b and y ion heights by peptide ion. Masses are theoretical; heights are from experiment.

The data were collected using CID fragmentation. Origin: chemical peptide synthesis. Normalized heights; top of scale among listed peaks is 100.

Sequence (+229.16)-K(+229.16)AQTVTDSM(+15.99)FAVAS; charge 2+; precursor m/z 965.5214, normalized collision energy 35
productMz:494.261, i:2, ann:y(5)+
productMz:587.428, i:3, ann:b(1)+
productMz:601.861, i:24, ann:b(7)++
productMz:645.377, i:4, ann:b(8)++
productMz:658.465, i:2, ann:b(2)+
productMz:718.895, i:9, ann:b(9)++
productMz:728.328, i:2, ann:y(7)+
productMz:786.524, i:3, ann:b(3)+
productMz:792.429, i:30, ann:b(10)++
productMz:827.947, i:87, ann:b(11)++
productMz:877.482, i:100, ann:b(12)++
productMz:887.571, i:2, ann:b(4)+
productMz:913.000, i:58, ann:b(13)++
productMz:944.403, i:1, ann:y(9)+
productMz:986.640, i:6, ann:b(5)+
productMz:1087.688, i:2, ann:b(6)+
productMz:1202.714, i:13, ann:b(7)+
productMz:1289.747, i:1, ann:b(8)+
productMz:1436.782, i:1, ann:b(9)+

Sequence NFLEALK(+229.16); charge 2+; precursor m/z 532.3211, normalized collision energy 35
productMz:262.119, i:5, ann:b(2)+
productMz:345.223, i:2, ann:y(4)++
productMz:375.203, i:16, ann:b(3)+
productMz:376.276, i:42, ann:y(1)+
productMz:401.765, i:4, ann:y(5)++
productMz:475.300, i:10, ann:y(6)++
productMz:489.360, i:25, ann:y(2)+
productMz:504.245, i:100, ann:b(4)+
productMz:560.397, i:19, ann:y(3)+
productMz:575.282, i:12, ann:b(5)+
productMz:688.366, i:19, ann:b(6)+
productMz:689.440, i:25, ann:y(4)+
productMz:802.524, i:10, ann:y(5)+

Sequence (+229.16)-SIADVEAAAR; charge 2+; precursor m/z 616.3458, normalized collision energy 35
productMz:175.119, i:5, ann:y(1)+
productMz:246.156, i:2, ann:y(2)+
productMz:317.202, i:40, ann:b(1)+
productMz:388.230, i:100, ann:y(4)+
productMz:430.286, i:36, ann:b(2)+
productMz:458.248, i:19, ann:y(9)++
productMz:501.323, i:47, ann:b(3)+
productMz:517.273, i:8, ann:y(5)+
productMz:715.419, i:37, ann:b(5)+
productMz:731.368, i:19, ann:y(7)+
productMz:802.405, i:36, ann:y(8)+
productMz:844.461, i:77, ann:b(6)+
productMz:915.489, i:50, ann:y(9)+
productMz:986.536, i:27, ann:b(8)+
productMz:1057.573, i:22, ann:b(9)+

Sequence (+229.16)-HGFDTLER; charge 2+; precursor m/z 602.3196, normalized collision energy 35
productMz:175.119, i:7, ann:y(1)+
productMz:304.162, i:1, ann:y(2)+
productMz:343.677, i:6, ann:b(4)++
productMz:367.229, i:13, ann:b(1)+
productMz:394.200, i:6, ann:b(5)++
productMz:417.246, i:2, ann:y(3)+
productMz:424.251, i:4, ann:b(2)+
productMz:450.742, i:1, ann:b(6)++
productMz:515.264, i:3, ann:b(7)++
productMz:518.293, i:100, ann:y(4)+
productMz:571.319, i:8, ann:b(3)+
productMz:633.320, i:4, ann:y(5)+
productMz:686.346, i:96, ann:b(4)+
productMz:780.389, i:4, ann:y(6)+
productMz:787.394, i:7, ann:b(5)+
productMz:837.410, i:35, ann:y(7)+
productMz:900.478, i:8, ann:b(6)+
productMz:1029.520, i:26, ann:b(7)+

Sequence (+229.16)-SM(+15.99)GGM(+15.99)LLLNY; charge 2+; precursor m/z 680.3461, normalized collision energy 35
productMz:296.124, i:34, ann:y(2)+
productMz:409.208, i:28, ann:y(3)+
productMz:522.292, i:12, ann:y(4)+
productMz:578.281, i:3, ann:b(4)+
productMz:635.376, i:19, ann:y(5)+
productMz:725.316, i:12, ann:b(5)+
productMz:838.400, i:34, ann:b(6)+
productMz:839.433, i:12, ann:y(7)+
productMz:951.484, i:87, ann:b(7)+
productMz:1064.568, i:100, ann:b(8)+

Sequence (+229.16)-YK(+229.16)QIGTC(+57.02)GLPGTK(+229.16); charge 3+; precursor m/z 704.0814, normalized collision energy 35
productMz:316.202, i:5, ann:y(4)++
productMz:376.276, i:6, ann:y(1)+
productMz:439.779, i:7, ann:b(3)++
productMz:477.323, i:4, ann:y(2)+
productMz:496.321, i:10, ann:b(4)++
productMz:524.831, i:5, ann:b(5)++
productMz:534.345, i:9, ann:y(3)+
productMz:575.355, i:8, ann:b(6)++
productMz:631.398, i:100, ann:y(4)+
productMz:655.371, i:16, ann:b(7)++
productMz:680.876, i:5, ann:y(11)++
productMz:683.881, i:57, ann:b(8)++
productMz:740.423, i:83, ann:b(9)++
productMz:744.482, i:2, ann:y(5)+
productMz:750.491, i:1, ann:b(2)+
productMz:788.950, i:2, ann:b(10)++
productMz:801.503, i:6, ann:y(6)+
productMz:817.460, i:3, ann:b(11)++
productMz:859.505, i:2, ann:y(12)++
productMz:867.984, i:2, ann:b(12)++
productMz:878.550, i:2, ann:b(3)+
productMz:961.534, i:4, ann:y(7)+
productMz:991.634, i:2, ann:b(4)+
productMz:1062.582, i:2, ann:y(8)+
productMz:1119.603, i:4, ann:y(9)+
productMz:1232.687, i:2, ann:y(10)+
productMz:1479.839, i:5, ann:b(9)+

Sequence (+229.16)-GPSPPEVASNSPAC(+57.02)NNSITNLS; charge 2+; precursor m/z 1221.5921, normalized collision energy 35
productMz:434.225, i:7, ann:y(4)+
productMz:471.276, i:48, ann:b(3)+
productMz:748.384, i:4, ann:y(7)+
productMz:794.425, i:30, ann:b(6)+
productMz:893.493, i:67, ann:b(7)+
productMz:964.530, i:100, ann:b(8)+
productMz:1022.457, i:11, ann:y(9)+
productMz:1051.562, i:22, ann:b(9)+
productMz:1093.494, i:4, ann:y(10)+
productMz:1165.605, i:85, ann:b(10)+
productMz:1190.547, i:85, ann:y(11)+
productMz:1252.637, i:93, ann:b(11)+
productMz:1277.579, i:52, ann:y(12)+
productMz:1391.622, i:11, ann:y(13)+
productMz:1420.727, i:26, ann:b(13)+
productMz:1478.654, i:41, ann:y(14)+
productMz:1549.691, i:22, ann:y(15)+
productMz:1580.758, i:7, ann:b(14)+
productMz:1648.760, i:11, ann:y(16)+
productMz:1694.801, i:7, ann:b(15)+
productMz:1808.844, i:7, ann:b(16)+
productMz:1895.875, i:4, ann:b(17)+
productMz:1971.908, i:11, ann:y(19)+

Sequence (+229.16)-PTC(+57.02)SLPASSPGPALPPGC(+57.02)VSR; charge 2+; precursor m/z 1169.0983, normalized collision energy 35
productMz:428.271, i:3, ann:b(2)+
productMz:521.250, i:2, ann:y(4)+
productMz:578.271, i:5, ann:y(5)+
productMz:588.301, i:10, ann:b(3)+
productMz:647.832, i:12, ann:y(13)++
productMz:675.324, i:39, ann:y(6)+
productMz:772.377, i:100, ann:y(7)+
productMz:775.393, i:2, ann:y(16)++
productMz:788.417, i:50, ann:b(5)+
productMz:875.451, i:2, ann:y(18)++
productMz:885.461, i:14, ann:y(8)+
productMz:955.467, i:2, ann:y(19)++
productMz:956.498, i:15, ann:y(9)+
productMz:1005.990, i:1, ann:y(20)++
productMz:1043.539, i:18, ann:b(8)+
productMz:1053.551, i:11, ann:y(10)+
productMz:1110.572, i:8, ann:y(11)+
productMz:1130.571, i:30, ann:b(9)+
productMz:1207.625, i:54, ann:y(12)+
productMz:1227.624, i:2, ann:b(10)+
productMz:1284.646, i:7, ann:b(11)+
productMz:1294.657, i:15, ann:y(13)+
productMz:1381.689, i:13, ann:y(14)+
productMz:1452.726, i:20, ann:y(15)+
productMz:1549.779, i:85, ann:y(16)+
productMz:1565.819, i:59, ann:b(14)+
productMz:1662.863, i:10, ann:y(17)+
productMz:1749.895, i:5, ann:y(18)+
productMz:1909.926, i:3, ann:y(19)+

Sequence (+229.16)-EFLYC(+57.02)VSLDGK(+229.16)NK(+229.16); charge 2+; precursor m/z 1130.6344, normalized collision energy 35
productMz:359.213, i:2, ann:b(1)+
productMz:376.276, i:4, ann:y(1)+
productMz:490.319, i:4, ann:y(2)+
productMz:506.281, i:6, ann:b(2)+
productMz:619.365, i:14, ann:b(3)+
productMz:739.924, i:1, ann:y(9)++
productMz:782.429, i:8, ann:b(4)+
productMz:821.455, i:2, ann:y(10)++
productMz:847.577, i:2, ann:y(3)+
productMz:877.997, i:2, ann:y(11)++
productMz:885.979, i:1, ann:b(11)++
productMz:904.598, i:100, ann:y(4)+
productMz:942.459, i:11, ann:b(5)+
productMz:951.532, i:12, ann:y(12)++
productMz:1019.625, i:15, ann:y(5)+
productMz:1041.528, i:13, ann:b(6)+
productMz:1219.741, i:18, ann:y(7)+
productMz:1241.644, i:4, ann:b(8)+
productMz:1318.809, i:4, ann:y(8)+
productMz:1356.671, i:67, ann:b(9)+
productMz:1413.692, i:1, ann:b(10)+
productMz:1478.840, i:11, ann:y(9)+
productMz:1641.903, i:10, ann:y(10)+
productMz:1754.988, i:4, ann:y(11)+
productMz:1770.950, i:3, ann:b(11)+
productMz:1884.993, i:2, ann:b(12)+
productMz:1902.056, i:3, ann:y(12)+

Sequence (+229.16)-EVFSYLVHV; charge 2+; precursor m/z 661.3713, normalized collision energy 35
productMz:255.145, i:29, ann:y(2)+
productMz:354.214, i:5, ann:y(3)+
productMz:359.213, i:1, ann:b(1)+
productMz:458.281, i:2, ann:b(2)+
productMz:467.298, i:2, ann:y(4)+
productMz:602.832, i:100, ann:b(8)++
productMz:605.350, i:3, ann:b(3)+
productMz:630.361, i:2, ann:y(5)+
productMz:692.382, i:3, ann:b(4)+
productMz:855.445, i:15, ann:b(5)+
productMz:968.529, i:33, ann:b(6)+
productMz:1067.597, i:94, ann:b(7)+

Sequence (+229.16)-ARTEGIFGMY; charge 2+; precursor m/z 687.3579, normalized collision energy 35
productMz:301.207, i:2, ann:b(1)+
productMz:313.122, i:5, ann:y(2)+
productMz:372.714, i:5, ann:b(5)++
productMz:429.256, i:7, ann:b(6)++
productMz:457.308, i:3, ann:b(2)+
productMz:502.790, i:19, ann:b(7)++
productMz:517.212, i:12, ann:y(4)+
productMz:531.301, i:84, ann:b(8)++
productMz:537.258, i:3, ann:y(9)++
productMz:558.356, i:6, ann:b(3)+
productMz:596.821, i:100, ann:b(9)++
productMz:630.296, i:10, ann:y(5)+
productMz:744.420, i:4, ann:b(5)+
productMz:816.360, i:1, ann:y(7)+
productMz:857.504, i:17, ann:b(6)+
productMz:917.407, i:1, ann:y(8)+
productMz:1004.573, i:14, ann:b(7)+
productMz:1061.594, i:25, ann:b(8)+
productMz:1073.508, i:2, ann:y(9)+
productMz:1192.635, i:7, ann:b(9)+

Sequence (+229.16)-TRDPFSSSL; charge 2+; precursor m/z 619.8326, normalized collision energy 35
productMz:219.134, i:3, ann:y(2)+
productMz:331.218, i:2, ann:b(1)+
productMz:393.198, i:2, ann:y(4)+
productMz:423.737, i:3, ann:b(5)++
productMz:454.727, i:2, ann:y(8)++
productMz:467.253, i:9, ann:b(6)++
productMz:487.319, i:6, ann:b(2)+
productMz:510.769, i:15, ann:b(7)++
productMz:540.266, i:16, ann:y(5)+
productMz:554.285, i:43, ann:b(8)++
productMz:602.346, i:100, ann:b(3)+
productMz:637.319, i:48, ann:y(6)+
productMz:752.346, i:1, ann:y(7)+
productMz:846.467, i:3, ann:b(5)+
productMz:908.447, i:1, ann:y(8)+
productMz:933.499, i:3, ann:b(6)+
productMz:1020.531, i:2, ann:b(7)+

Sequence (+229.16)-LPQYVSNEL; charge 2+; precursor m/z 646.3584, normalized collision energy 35
productMz:261.145, i:4, ann:y(2)+
productMz:343.254, i:20, ann:b(1)+
productMz:375.187, i:6, ann:y(3)+
productMz:462.219, i:41, ann:y(4)+
productMz:561.288, i:14, ann:y(5)+
productMz:568.366, i:18, ann:b(3)+
productMz:724.351, i:10, ann:y(6)+
productMz:731.429, i:18, ann:b(4)+
productMz:830.497, i:100, ann:b(5)+
productMz:917.529, i:16, ann:b(6)+
productMz:949.463, i:24, ann:y(8)+
productMz:1031.572, i:10, ann:b(7)+
productMz:1160.615, i:4, ann:b(8)+